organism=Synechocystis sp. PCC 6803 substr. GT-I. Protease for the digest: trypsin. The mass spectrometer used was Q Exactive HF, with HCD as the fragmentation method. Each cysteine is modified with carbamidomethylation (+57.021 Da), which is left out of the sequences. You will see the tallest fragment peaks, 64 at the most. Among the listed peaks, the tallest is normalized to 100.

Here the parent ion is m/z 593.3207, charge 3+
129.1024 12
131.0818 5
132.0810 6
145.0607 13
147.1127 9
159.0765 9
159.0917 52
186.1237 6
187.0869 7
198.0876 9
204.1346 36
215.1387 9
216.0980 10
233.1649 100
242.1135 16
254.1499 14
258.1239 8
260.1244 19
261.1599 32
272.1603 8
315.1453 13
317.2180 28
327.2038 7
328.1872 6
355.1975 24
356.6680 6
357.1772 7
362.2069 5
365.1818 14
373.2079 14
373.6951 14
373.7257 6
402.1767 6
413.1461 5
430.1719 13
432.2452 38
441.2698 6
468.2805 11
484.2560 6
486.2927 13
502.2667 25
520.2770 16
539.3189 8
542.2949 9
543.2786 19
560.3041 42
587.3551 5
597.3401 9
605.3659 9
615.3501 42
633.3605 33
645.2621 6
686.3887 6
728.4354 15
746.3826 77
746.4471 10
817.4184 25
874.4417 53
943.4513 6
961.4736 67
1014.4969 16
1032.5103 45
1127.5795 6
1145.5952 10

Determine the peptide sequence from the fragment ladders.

The uncharged mass of the precursor at m/z 593.3207 (3+) is 1776.940 Da.

From a start of water plus a proton (19.018), the y ions read from the C-terminal end:
y1 147.1127: +128.0949 = K
y2 204.1346: +57.0219 = G
y3 317.2180: +113.0834 = L/I
y4 432.2452: +115.0272 = D
y5 560.3041: +128.0589 = Q
y6 746.3826: +186.0785 = W
y7 817.4184: +71.0358 = A
y8 874.4417: +57.0233 = G
y9 961.4736: +87.0319 = S
y10 1032.5103: +71.0367 = A
y11 1145.5952: +113.0849 = L/I
Subtracting the last y ion from MH+: 632.35 = an unassigned stretch

b fragments, read from the N-terminus, starting with one proton (1.007):
b2 261.1599: +260.1526 = a gap consistent with F + L/I
b3 362.2069: +101.0470 = T
b5 520.2770: +158.0701 = a gap consistent with A + S, or G + T
b6 633.3605: +113.0835 = L/I
b7 746.4471: +113.0866 = L/I

Result: {260.1526}T{158.0701}LLASGAWQDLGK, incomplete where a mass is shown. Leu and Ile weigh the same, so both are written L.

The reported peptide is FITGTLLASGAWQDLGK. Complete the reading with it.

The gap of 260.1526 is FI, calculated 260.152.
The gap of 158.0701 is GT, calculated 158.069.
The whole peptide comes to 1776.941 Da, against 1776.940 measured.

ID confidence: very strong
Labelled peaks: 147.1127 [y1] | 204.1346 [y2] | 317.2180 [y3] | 432.2452 [y4] | 560.3041 [y5] | 746.3826 [y6] | 373.6951 [y6++] | 817.4184 [y7] | 874.4417 [y8] | 961.4736 [y9] | 1032.5103 [y10] | 1145.5952 [y11] | 261.1599 [b2] | 362.2069 [b3] | 520.2770 [b5] | 633.3605 [b6] | 746.4471 [b7] | 129.1024 [y1-H2O] | 186.1237 [y2-H2O] | 542.2949 [y5-H2O] | 543.2786 [y5-NH3] | 365.1818 [y6-NH3++] | 1014.4969 [y10-H2O] | 1127.5795 [y11-H2O] | 502.2667 [b5-H2O] | 615.3501 [b6-H2O] | 728.4354 [b7-H2O] | 233.1649 [a2] | 605.3659 [a6] | 131.0818 [int. TG-CO] | 145.0607 [int. SG] | 159.0765 [int. TG] | 198.0876 [int. ASG-H2O] | 215.1387 [int. IT] | 216.0980 [int. ASG] | 242.1135 [int. TGT-H2O] | 254.1499 [int. ITG-H2O] | 258.1239 [int. AW] | 260.1244 [int. TGT] | 272.1603 [int. ITG] | 315.1453 [int. WQ] | 357.1772 [int. QDL] | 373.2079 [int. ITGT] | 402.1767 [int. SGAW] | 430.1719 [int. WQD] | 159.0917 [Imm-W]